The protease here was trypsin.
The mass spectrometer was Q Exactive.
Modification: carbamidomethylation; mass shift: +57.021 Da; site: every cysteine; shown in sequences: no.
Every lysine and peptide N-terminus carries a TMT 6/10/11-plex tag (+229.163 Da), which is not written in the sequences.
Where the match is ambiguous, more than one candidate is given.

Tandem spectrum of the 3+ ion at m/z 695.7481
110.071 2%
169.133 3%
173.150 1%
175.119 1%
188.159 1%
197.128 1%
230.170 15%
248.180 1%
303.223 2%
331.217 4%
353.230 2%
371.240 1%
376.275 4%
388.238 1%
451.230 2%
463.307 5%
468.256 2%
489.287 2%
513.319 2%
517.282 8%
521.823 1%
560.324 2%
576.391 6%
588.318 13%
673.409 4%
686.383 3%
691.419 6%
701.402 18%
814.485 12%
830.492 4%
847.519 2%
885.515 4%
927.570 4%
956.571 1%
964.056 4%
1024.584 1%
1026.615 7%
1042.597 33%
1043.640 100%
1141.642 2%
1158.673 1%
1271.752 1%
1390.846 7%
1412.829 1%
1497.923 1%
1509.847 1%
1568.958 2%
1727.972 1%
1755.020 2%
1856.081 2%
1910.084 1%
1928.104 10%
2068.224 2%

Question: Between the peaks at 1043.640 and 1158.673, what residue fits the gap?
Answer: Gap: 115.033 | Match: aspartate (D) | Residue mass: 115.027

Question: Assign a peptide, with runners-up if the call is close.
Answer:
1. TGEAIIIDPVRDLSK (0.99)

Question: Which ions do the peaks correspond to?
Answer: y1 at 376.275; y2 at 463.307; y3 at 576.391; y4 at 691.419; y5 at 847.519; y7 at 1043.640; y8 at 1158.673; y9 at 1271.752; y11 at 1497.923; y12 at 1568.958; y14 at 1755.020; b1 at 331.217; b2 at 388.238; b3 at 517.282; b4 at 588.318; b5 at 701.402; b6 at 814.485; b7 at 927.570; b8 at 1042.597; b12 at 1509.847; y4-H2O at 673.409; y5-NH3 at 830.492; y7-NH3 at 1026.615; y7-H2O 2+ at 513.319; y8-NH3 at 1141.642; b8-H2O at 1024.584; a1 at 303.223; a3 at 489.287; a4 at 560.324; int. PV-CO at 169.133; int. PV at 197.128; int. PVR at 353.230; int. DPVR at 468.256; intact tag at 230.170

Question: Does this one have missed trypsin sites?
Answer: Count: 1. Location: after R11.

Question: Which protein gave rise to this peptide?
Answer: MBL fold metallo-hydrolase (pksB, A0A2S6D801), residues 23 to 37; it is shared, with other genes numbering 3.

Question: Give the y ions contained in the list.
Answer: y1, y2, y3, y4, y5, y7, y8, y9, y11, y12 and y14.

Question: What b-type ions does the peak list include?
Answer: b1, b2, b3, b4, b5, b6, b7, b8 and b12.